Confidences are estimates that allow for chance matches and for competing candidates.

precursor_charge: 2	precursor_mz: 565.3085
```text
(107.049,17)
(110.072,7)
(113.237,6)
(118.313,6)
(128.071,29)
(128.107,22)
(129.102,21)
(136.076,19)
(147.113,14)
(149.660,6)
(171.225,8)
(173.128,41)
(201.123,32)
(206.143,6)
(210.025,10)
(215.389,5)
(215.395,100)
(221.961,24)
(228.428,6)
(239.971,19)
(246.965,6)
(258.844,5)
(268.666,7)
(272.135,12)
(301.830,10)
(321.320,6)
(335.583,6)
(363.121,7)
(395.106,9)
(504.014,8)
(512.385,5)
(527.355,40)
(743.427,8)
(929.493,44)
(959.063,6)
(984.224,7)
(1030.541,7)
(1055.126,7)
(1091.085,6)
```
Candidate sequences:
1. VTGETDPALVK - 99%
PTMs: none | Monoisotopic mass: 1128.6027 Da | Mass error: -0.2 ppm | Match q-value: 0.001 | Precursor neutral mass: 1128.602 Da | Order not fixed by the main ion series: G3-E4, T5-D6, P7-V10
Ion assignments:
```text
(107.049,17) unknown
(110.072,7) unknown
(113.237,6) unknown
(118.313,6) unknown
(128.071,29) unknown
(128.107,22) unknown
(129.102,21) y1-18
(136.076,19) unknown
(147.113,14) y1
(149.660,6) unknown
(171.225,8) unknown
(173.128,41) a2
(201.123,32) b2
(206.143,6) unknown
(210.025,10) unknown
(215.389,5) unknown
(215.395,100) unknown
(221.961,24) unknown
(228.428,6) unknown
(239.971,19) unknown
(246.965,6) unknown
(258.844,5) unknown
(268.666,7) unknown
(272.135,12) unknown
(301.830,10) unknown
(321.320,6) unknown
(335.583,6) unknown
(363.121,7) unknown
(395.106,9) unknown
(504.014,8) unknown
(512.385,5) unknown
(527.355,40) y5
(743.427,8) y7
(929.493,44) y9
(959.063,6) unknown
(984.224,7) unknown
(1030.541,7) y10
(1055.126,7) unknown
(1091.085,6) unknown
```

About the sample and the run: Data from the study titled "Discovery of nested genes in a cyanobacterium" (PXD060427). The sample was prepared from Synechocystis sp. PCC 6803. The study combined ribosome profiling and deep proteomics to identify nested genes in the cyanobacterium Synechocystis sp. PCC 6803. FLAG-tagged proteins, including nested-gene products and their host-gene products, with sfGFP-FLAG as control, were expressed from a rhamnose-inducible plasmid and subjected to anti-FLAG co-immunoprecipitation in triplicate. Sample details: strain: PCC 6803 wild type; material: cells; genotype: wild type carrying rhamnose-inducible FLAG-tagged protein plasmid; medium: CD medium, high-density cultivation; time: 24 h after rhamnose induction; extract: anti-FLAG co-immunoprecipitation eluate. Proteolysis was carried out with trypsin. Note that the instrument was Q Exactive HF. Where isotope peaks gave a fragment's charge, it was converted to its singly charged m/z.